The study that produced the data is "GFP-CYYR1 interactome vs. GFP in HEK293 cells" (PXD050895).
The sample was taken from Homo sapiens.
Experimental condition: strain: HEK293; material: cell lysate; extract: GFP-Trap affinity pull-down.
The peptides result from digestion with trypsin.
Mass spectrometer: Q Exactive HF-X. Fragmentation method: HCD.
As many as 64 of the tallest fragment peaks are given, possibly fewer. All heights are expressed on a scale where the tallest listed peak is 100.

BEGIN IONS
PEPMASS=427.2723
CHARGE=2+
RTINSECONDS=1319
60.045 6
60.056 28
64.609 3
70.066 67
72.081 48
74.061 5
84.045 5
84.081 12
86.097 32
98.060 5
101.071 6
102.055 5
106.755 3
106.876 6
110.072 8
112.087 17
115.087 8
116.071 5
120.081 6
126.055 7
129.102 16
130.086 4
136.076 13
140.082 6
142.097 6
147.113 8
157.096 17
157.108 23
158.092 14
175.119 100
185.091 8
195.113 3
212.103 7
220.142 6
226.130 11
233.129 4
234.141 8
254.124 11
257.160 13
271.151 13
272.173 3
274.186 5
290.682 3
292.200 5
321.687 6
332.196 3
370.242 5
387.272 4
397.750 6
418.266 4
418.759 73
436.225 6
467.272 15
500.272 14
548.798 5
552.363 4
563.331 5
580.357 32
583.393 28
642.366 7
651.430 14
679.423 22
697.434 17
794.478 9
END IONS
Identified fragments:
- 175.119: y1
- 274.186: y2
- 387.272: y3
- 583.393: y5
- 292.200: y5++
- 697.434: y6
- 271.151: b2
- 467.272: b4
- 234.141: b4++
- 580.357: b5
- 290.682: b5++
- 679.423: b6
- 157.108: y1-H2O
- 158.092: y1-NH3
- 257.160: y2-NH3
- 370.242: y3-NH3
- 254.124: b2-NH3
- 563.331: b5-NH3
- 552.363: a5
- 651.430: a6
- 418.266: precursor-H2O++
- 418.759: precursor-NH3++
- 212.103: internal-NP
- 70.066: immonium P
- 72.081: immonium V
- 86.097: immonium L/I
- 112.087: immonium R-NH3
Sequence: RNPVLVR (95%)
Calculated mass: 852.5294 Da | Mass error: +0.8 ppm | Matched intensity: 68% | Backbone bonds with an ion: 5 of 6 | Source protein: Large ribosomal subunit protein eL6 (RPL6, Q02878) | Peptide ends: one end was not made by the enzyme